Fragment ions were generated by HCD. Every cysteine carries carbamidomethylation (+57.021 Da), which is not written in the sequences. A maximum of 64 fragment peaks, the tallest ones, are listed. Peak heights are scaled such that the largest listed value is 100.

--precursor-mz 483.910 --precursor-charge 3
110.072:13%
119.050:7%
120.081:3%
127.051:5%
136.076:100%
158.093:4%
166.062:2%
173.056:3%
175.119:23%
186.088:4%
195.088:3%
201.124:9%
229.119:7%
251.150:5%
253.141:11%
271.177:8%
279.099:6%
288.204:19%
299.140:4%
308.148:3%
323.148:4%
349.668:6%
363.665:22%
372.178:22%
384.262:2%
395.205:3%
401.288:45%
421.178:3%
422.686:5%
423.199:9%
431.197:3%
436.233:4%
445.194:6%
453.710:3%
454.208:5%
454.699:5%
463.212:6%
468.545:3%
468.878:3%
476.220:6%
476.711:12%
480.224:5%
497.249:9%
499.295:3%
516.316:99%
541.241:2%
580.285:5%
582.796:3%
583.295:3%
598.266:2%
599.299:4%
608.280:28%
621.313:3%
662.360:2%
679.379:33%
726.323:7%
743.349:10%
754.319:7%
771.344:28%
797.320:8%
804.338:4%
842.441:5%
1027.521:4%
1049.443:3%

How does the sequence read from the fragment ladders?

Neutral precursor mass: 1448.708 Da, from m/z 483.910 at charge 3+.

y series, read from the C-terminus, starting from water plus a proton (19.018):
y1 175.119: +156.101 = R
y2 288.204: +113.085 = L/I
y3 401.288: +113.084 = L/I
y4 516.316: +115.028 = D
y5 679.379: +163.063 = Y
y6 842.441: +163.062 = Y
y8 1027.521: +185.080 = maybe A + N, or G + Q; order not shown
Intact peptide (MH+) less the final y ion: 422.19 = a stretch of undetermined residues

b ladder (N-terminus first), start = proton (1.007):
b2 173.056: +172.049 = maybe D + G; order not shown
b4 423.199: +250.143 = maybe H + L/I; order not shown
b5 480.224: +57.025 = G
b6 608.280: +128.056 = Q
b7 771.344: +163.064 = Y
b9 1049.443: +278.099 = maybe D + Y, or F + M; order not shown
From the last b ion up to MH+ less water: 382.26 = a stretch of undetermined residues

These singly charged ions give only part of the sequence: {172.049}{250.143}GQYYDLLR. L = Leu or Ile.

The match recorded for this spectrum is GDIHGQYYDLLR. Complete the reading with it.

Gap 172.049 -> GD (172.048)
Gap 250.143 -> IH (250.143)
The whole peptide comes to 1448.705 Da, against 1448.708 measured.

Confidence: 99%
Peak annotations: Imm-H (110.072) | Imm-Y (136.076) | y1-NH3 (158.093) | b2 (173.056) | y1 (175.119) | int GQ (186.088) | int HG (195.088) | int DI-CO (201.124) | int DI (229.119) | int IH (251.150) | y2-NH3 (271.177) | int YD (279.099) | y2 (288.204) | int HGQ (323.148) | y3-NH3 (384.262) | a4 (395.205) | y3 (401.288) | b4 (423.199) | int IHGQ (436.233) | b5 (480.224) | y4 (516.316) | a6 (580.285) | y9++ (582.796) | y9++ isotope (583.295) | b6 (608.280) | y5 (679.379) | a7 (743.349) | b7-NH3 (754.319) | b7 (771.344) | y6 (842.441) | y8 (1027.521) | b9 (1049.443)